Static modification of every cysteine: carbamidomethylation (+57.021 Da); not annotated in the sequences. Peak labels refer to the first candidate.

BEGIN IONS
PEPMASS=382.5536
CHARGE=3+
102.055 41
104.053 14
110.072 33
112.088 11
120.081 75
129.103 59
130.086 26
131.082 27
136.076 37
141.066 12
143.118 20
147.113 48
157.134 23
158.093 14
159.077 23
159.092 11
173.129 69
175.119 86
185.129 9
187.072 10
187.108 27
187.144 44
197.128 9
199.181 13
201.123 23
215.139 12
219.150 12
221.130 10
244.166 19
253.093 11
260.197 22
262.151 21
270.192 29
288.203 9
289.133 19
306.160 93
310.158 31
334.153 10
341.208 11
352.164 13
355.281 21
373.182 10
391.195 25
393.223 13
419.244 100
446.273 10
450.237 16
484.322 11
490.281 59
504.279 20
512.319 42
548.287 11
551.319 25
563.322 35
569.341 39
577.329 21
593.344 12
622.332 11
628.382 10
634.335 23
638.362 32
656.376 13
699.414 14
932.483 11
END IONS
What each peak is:
175.12	y1+
306.16	y2+
419.24	y3+
490.28	y4+
634.34	y6+
270.19	b2+
512.32	b4+
569.34	b5+
656.38	b6+
158.09	y1-NH3+
289.13	y2-NH3+
638.36	b6-H2O+
355.28	a3+
484.32	a4+
628.38	a6+
102.06	Imm-E
104.05	Imm-M
112.09	Imm-R-NH3
Peptide matches:
  RLLEGSAIMR (99%)
Monoisotopic mass: 1144.6387 Da
Explained intensity: 39%
Backbone bonds with an ion: 7 of 9
Protein: Small ribosomal subunit protein uS4 (P17959)
Residues: 68-77
Neutral mass: 1144.639 Da
Order taken from the database: R1-L2, L3-E4

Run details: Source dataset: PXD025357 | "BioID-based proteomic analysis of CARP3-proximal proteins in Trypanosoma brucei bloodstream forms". Source species: Trypanosoma brucei. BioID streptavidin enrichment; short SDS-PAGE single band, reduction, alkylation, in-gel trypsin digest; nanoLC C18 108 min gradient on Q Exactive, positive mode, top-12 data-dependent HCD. Proteins were proteolysed with trypsin. Recorded on Q Exactive. Fragment m/z values are singly charged equivalents where a charge could be assigned, and as recorded otherwise.